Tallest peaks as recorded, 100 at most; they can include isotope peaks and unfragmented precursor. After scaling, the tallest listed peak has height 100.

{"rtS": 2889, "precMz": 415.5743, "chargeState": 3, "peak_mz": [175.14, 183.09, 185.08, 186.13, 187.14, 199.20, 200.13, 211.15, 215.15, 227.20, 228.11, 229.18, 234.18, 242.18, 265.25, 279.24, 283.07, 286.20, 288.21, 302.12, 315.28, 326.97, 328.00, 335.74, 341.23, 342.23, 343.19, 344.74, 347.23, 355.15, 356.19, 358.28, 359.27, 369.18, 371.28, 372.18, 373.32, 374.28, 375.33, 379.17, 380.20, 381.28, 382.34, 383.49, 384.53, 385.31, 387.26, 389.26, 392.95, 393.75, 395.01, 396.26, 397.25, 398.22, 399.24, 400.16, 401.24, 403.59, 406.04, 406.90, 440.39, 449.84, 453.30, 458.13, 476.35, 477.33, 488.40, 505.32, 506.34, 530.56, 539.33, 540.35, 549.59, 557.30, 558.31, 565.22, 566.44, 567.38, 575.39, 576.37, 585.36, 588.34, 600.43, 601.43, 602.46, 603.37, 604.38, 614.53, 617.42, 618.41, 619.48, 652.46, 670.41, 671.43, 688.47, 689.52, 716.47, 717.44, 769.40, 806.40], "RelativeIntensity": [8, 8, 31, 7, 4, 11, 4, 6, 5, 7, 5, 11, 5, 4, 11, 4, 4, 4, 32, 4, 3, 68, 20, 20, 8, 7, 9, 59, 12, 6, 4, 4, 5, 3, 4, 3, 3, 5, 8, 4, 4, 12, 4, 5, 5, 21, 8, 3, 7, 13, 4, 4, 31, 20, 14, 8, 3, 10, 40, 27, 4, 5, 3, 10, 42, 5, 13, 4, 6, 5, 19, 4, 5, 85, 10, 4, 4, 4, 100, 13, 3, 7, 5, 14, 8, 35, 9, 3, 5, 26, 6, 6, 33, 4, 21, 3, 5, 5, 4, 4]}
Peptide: LQESVIVEISK [0.99]
PTMs: none
Formula: C55H97N13O19
Monoisotopic mass: 1243.7024 Da
Precursor mass error: -1.0 ppm
Peaks accounted for:
575.39: y5+
557.30: b5+
326.97: b6-H2O++
344.74: y6++
476.35: y4+
670.41: b6+
288.21: y5++
688.47: y6+
385.31: b7++ or y7-H2O++
335.74: b6++ or y6-H2O++
539.33: b5-H2O+
576.37: y5+ 13C
347.23: y3+
558.31: b5+ 13C
343.19: a3+
234.18: y2+
477.33: y4+ 13C
242.18: b2+
371.28: b3+
769.40: b7+
689.52: y6+ 13C

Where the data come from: Enzymatic digestion was performed using trypsin. Run on LTQ Orbitrap Velos, fragmented with CID. MS2 resolution: low (0.5 m/z tolerance).